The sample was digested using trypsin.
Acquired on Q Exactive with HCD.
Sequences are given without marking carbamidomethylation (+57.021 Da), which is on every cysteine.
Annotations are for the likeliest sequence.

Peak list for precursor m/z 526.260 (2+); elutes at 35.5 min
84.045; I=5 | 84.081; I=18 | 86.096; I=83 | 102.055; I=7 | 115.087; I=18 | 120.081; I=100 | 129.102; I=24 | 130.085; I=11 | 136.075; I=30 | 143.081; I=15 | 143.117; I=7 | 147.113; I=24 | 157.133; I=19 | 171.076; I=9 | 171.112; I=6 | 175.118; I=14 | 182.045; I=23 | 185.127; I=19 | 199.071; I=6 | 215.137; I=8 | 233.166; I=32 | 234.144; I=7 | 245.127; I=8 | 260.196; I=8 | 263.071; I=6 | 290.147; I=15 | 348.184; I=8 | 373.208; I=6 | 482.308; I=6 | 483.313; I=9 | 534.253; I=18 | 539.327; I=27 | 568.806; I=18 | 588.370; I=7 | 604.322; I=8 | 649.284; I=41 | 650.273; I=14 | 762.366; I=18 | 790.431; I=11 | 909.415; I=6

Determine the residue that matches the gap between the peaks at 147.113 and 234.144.
Measured gap 87.031 versus residue mass 87.032: a match to serine (S).

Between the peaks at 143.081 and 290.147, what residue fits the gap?
A difference of 147.066 is observed; it matches phenylalanine (F), residue mass 147.068.

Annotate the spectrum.
y1 at 147.113 | y2 at 234.144 | y3 at 348.184 | y5 at 534.253 | y6 at 649.284 | y7 at 762.366 | y8 at 909.415 | b2 at 143.081 | b3 at 290.147 | y1-18 at 129.102 | y1-17 at 130.085 | a2 at 115.087 | immonium E-18 at 84.045 | immonium K-17 at 84.081 | immonium L/I at 86.096 | immonium E at 102.055 | immonium F at 120.081

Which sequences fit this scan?
AAFIDGENSK
P(correct): 0.99
Could also be: none found

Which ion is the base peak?
The peak at m/z 120.081 comes from immonium F, that is, the immonium ion of phenylalanine.

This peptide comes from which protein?
Alpha-1,2-mannosyltransferase ALG9 (ALG9, P53868), residues 500 to 509.